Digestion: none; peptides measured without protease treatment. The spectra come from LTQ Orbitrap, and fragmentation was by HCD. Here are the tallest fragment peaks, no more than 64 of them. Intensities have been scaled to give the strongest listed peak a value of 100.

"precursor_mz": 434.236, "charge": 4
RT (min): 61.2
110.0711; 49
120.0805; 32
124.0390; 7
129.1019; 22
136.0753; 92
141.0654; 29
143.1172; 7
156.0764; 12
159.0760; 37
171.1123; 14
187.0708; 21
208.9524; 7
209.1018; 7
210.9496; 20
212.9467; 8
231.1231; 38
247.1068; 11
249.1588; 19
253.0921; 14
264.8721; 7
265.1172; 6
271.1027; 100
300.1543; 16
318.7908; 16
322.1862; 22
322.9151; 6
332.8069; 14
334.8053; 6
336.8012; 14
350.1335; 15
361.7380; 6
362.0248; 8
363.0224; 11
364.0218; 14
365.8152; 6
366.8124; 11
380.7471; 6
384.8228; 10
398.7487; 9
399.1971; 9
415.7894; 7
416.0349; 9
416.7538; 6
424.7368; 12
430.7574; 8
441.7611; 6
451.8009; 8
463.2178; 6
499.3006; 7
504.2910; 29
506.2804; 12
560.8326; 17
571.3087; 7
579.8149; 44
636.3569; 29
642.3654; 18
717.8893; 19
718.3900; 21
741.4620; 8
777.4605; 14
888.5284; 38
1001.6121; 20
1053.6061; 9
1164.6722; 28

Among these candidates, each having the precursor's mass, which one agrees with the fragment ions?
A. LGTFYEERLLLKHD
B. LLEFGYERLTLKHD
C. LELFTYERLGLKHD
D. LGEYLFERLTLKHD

Option D.

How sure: 99%
Labelled peaks:
| m/z | ion |
|---|---|
| 110.0711 | immonium H |
| 120.0805 | immonium F |
| 136.0753 | immonium Y |
| 143.1172 | a2 |
| 171.1123 | b2 |
| 253.0921 | y2-H2O |
| 271.1027 | y2 |
| 300.1543 | b3 |
| 350.1335 | GEY internal |
| 399.1971 | y3 |
| 441.7611 | y7^2 |
| 463.2178 | b4 |
| 506.2804 | y8^2 |
| 579.8149 | y9^2 |
| 636.3569 | y10^2 |
| 717.8893 | y11^2 |
| 718.3900 | y11^2 iso1 |